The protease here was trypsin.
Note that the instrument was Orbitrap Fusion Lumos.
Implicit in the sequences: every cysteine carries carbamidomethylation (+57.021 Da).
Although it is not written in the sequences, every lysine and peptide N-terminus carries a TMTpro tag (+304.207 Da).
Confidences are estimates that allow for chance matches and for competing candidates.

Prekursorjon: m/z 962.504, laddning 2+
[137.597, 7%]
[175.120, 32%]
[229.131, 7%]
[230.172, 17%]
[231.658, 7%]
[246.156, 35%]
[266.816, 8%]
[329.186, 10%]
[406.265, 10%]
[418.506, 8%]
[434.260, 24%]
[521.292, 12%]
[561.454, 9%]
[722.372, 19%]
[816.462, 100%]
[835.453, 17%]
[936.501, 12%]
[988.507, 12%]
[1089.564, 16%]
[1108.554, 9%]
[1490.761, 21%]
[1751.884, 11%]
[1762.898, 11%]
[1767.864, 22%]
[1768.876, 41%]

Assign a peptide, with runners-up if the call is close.
ESSNLTGDSQILEAR
ID confidence: secure, 99%

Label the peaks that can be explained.
175.120: y(1), 229.131: y(2)-17, 246.156: y(2), 329.186: int. NLT, 406.265: a(1), 434.260: b(1), 521.292: b(2), 722.372: b(4), 816.462: y(7), 835.453: b(5), 936.501: b(6), 988.507: y(9), 1089.564: y(10), 1108.554: b(8), 1490.761: y(14)

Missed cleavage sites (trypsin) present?
Missed sites: 0.